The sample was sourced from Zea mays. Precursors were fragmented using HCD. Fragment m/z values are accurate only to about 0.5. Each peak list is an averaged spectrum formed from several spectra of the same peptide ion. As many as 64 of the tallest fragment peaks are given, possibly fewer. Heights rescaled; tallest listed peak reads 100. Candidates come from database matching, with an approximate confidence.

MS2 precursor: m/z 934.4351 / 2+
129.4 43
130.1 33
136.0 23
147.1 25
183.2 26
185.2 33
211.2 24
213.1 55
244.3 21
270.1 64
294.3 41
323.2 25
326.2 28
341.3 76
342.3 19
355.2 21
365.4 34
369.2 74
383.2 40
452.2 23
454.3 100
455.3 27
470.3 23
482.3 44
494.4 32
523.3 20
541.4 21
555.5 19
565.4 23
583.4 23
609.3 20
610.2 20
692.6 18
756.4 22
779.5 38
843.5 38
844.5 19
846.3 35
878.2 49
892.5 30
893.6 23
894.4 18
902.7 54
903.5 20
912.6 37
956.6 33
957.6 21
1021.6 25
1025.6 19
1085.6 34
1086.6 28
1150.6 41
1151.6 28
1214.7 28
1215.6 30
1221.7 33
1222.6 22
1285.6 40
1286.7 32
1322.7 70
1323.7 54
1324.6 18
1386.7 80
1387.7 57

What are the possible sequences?
LPDGVTAEELSM(ox)DEAFK
Match confidence: 0.99

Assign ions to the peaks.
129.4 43 unassigned
130.1 33 unassigned
136.0 23 unassigned
147.1 25 y1
183.2 26 a2
185.2 33 unassigned
211.2 24 b2
213.1 55 unassigned
244.3 21 unassigned
270.1 64 unassigned
294.3 41 y2
323.2 25 unassigned
326.2 28 b3
341.3 76 unassigned
342.3 19 unassigned
355.2 21 a4
365.4 34 y3
369.2 74 unassigned
383.2 40 b4
452.2 23 unassigned
454.3 100 a5
455.3 27 unassigned
470.3 23 unassigned
482.3 44 b5
494.4 32 y4
523.3 20 unassigned
541.4 21 unassigned
555.5 19 a6
565.4 23 b6-H2O
583.4 23 b6
609.3 20 y5
610.2 20 unassigned
692.6 18 unassigned
756.4 22 y6
779.5 38 unassigned
843.5 38 y7
844.5 19 y7 13C
846.3 35 unassigned
878.2 49 y16++
892.5 30 unassigned
893.6 23 unassigned
894.4 18 unassigned
902.7 54 unassigned
903.5 20 unassigned
912.6 37 b9
956.6 33 y8
957.6 21 y8 13C
1021.6 25 unassigned
1025.6 19 b10
1085.6 34 y9
1086.6 28 y9 13C
1150.6 41 unassigned
1151.6 28 unassigned
1214.7 28 y10
1215.6 30 unassigned
1221.7 33 unassigned
1222.6 22 unassigned
1285.6 40 y11
1286.7 32 y11 13C
1322.7 70 unassigned
1323.7 54 unassigned
1324.6 18 unassigned
1386.7 80 y12
1387.7 57 y12 13C

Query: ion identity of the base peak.
m/z 454.3 is a5: the first 5 residues (LPDGV), charge 1+, minus CO.

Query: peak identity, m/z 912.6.
The peak at m/z 912.6 is the ion b9, which here means the first 9 residues (LPDGVTAEE), charge 1+.

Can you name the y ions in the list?
y1, y2, y3, y4, y5, y6, y7, y8, y9, y10, y11, y12 and y16.